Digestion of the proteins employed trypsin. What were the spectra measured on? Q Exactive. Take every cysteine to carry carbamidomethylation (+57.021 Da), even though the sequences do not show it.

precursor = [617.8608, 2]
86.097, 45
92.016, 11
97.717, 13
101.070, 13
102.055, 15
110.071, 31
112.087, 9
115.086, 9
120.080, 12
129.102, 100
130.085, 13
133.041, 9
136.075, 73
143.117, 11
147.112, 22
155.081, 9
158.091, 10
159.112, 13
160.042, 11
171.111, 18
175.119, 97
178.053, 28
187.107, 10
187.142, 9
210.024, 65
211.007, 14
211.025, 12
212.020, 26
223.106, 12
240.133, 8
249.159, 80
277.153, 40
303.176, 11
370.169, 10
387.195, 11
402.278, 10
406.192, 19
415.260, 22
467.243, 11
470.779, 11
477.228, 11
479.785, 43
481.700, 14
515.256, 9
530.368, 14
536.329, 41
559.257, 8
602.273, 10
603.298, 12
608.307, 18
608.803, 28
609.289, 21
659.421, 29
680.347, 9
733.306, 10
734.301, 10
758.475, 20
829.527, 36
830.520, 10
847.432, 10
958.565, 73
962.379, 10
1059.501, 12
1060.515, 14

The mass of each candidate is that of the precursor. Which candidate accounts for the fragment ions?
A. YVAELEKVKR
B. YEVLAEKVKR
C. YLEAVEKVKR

C, which is YLEAVEKVKR. Matched b and y ions stand at 5 for A, 5 for B and 13 for C.

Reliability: very strong
Assigned peaks: y1 = 175.12; a2 = 249.16; y8 = 958.57; imm(Y) = 136.08; imm(L/I) = 86.10; y8^2 = 479.79; y9^2 = 536.33; b2 = 277.15; y7 = 829.53; y5 = 659.42; y7^2 = 415.26; y6 = 758.48; b3 = 406.19; int. AV = 171.11; imm(E) = 102.06; y4 = 530.37; y8-H2O^2 = 470.78; b4 = 477.23; int. AV-CO = 143.12; y1-NH3 = 158.09; y3 = 402.28; imm(R-NH3) = 112.09